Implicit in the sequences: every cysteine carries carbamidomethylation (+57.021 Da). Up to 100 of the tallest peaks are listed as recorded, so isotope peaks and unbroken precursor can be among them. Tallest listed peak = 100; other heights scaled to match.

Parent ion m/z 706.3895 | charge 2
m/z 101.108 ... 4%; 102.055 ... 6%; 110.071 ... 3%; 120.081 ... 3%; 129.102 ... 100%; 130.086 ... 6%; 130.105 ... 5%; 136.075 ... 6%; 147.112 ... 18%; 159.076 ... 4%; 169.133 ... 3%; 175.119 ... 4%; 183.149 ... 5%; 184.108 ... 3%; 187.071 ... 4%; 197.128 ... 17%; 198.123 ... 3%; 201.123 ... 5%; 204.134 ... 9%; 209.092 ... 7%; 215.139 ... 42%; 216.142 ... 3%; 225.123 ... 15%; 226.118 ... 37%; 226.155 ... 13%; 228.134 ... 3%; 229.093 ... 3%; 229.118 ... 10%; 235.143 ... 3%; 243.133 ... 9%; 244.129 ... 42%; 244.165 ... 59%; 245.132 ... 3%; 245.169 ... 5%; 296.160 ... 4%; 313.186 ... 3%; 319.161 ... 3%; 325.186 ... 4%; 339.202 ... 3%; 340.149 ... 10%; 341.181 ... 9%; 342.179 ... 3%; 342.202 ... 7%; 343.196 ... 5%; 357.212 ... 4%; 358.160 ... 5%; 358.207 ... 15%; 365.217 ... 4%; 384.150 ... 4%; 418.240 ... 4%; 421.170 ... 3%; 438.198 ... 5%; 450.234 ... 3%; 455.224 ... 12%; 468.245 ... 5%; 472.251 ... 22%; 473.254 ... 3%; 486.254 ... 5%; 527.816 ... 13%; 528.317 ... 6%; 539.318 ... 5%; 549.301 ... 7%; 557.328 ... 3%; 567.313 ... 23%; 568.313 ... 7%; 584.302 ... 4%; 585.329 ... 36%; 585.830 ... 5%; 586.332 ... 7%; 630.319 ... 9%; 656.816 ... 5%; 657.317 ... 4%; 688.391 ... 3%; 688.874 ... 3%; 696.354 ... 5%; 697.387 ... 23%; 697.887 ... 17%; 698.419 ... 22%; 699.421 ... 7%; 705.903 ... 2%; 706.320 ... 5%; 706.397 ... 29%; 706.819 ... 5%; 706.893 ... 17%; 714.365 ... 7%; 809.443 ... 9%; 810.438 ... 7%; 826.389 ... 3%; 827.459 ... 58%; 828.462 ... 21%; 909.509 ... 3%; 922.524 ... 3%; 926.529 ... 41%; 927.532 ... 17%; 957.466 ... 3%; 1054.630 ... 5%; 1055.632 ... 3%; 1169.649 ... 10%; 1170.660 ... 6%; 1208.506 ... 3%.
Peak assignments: 147.112 (y1 +K); 244.165 (y2 +P); 358.207 (y3 +N); 472.251 (y4 +N); 698.419 (y6 +LI); 926.529 (y8 +VE); 1054.630 (y9 +K); 527.816 (y9^2+); 1169.649 (y10 +D); 243.133 (b2 +EL); 358.160 (b3 +D); 486.254 (b4 +K); 585.329 (b5 +V); 714.365 (b6 +E); 129.102 (y1-H2O); 130.086 (y1-NH3); 226.155 (y2-H2O); 341.181 (y3-NH3); 455.224 (y4-NH3); 909.509 (y8-NH3); 225.123 (b2-H2O); 340.149 (b3-H2O); 468.245 (b4-H2O); 567.313 (b5-H2O); 696.354 (b6-H2O); 809.443 (b7-H2O); 922.524 (b8-H2O); 102.055 (a1); 215.139 (a2); 557.328 (a5); 697.387 (precursor-H2O^2+); 201.123 (internal-LD-CO); 228.134 (internal-IN); 229.093 (internal-NN); 229.118 (internal-LD); 244.129 (internal-DK); 342.179 (internal-INN); 342.202 (internal-VEL); 343.196 (internal-DKV); 357.212 (internal-LDK); 101.108 (Imm-K); 130.105 (y1-H2O M+1); 216.142 (a2 M+1); 245.132 (internal-DK M+1); 245.169 (y2 M+1); 473.254 (y4 M+1); 528.317 (y9^2+ M+1); 568.313 (b5-H2O M+1); 586.332 (b5 M+1); 697.887 (precursor-H2O^2+ M+1); 699.421 (y6 M+1); 927.532 (y8 M+1); 1055.632 (y9 M+1); 1170.660 (y10 M+1)
Possible peptides:
  ELDKVELINNPK | 0.99
Mods: none; Chemical formula: C62H106N16O21; Monoisotopic mass: 1410.7718 Da; Precursor error: -5.2 ppm; Cleavages seen: 9 of 11; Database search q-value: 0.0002; Source protein: Glycosyl transferase group 1 (Cthe_3114, A3DK30); Species: Acetivibrio thermocellus; Neutral mass: 1410.764 Da; Order taken from the database: E1-L2

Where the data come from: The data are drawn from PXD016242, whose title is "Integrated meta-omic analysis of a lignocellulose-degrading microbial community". Sample conditions: organism: SEM1b microbial consortium (Ruminiclostridium thermocellum, Coprothermobacter proteolyticus, Methanothermobacter thermautotrophicus and others); material: cells from culture; medium: spruce cellulose medium; time: 18 h. The enzyme used for digestion was trypsin. MS instrument: Q Exactive | fragmentation: HCD.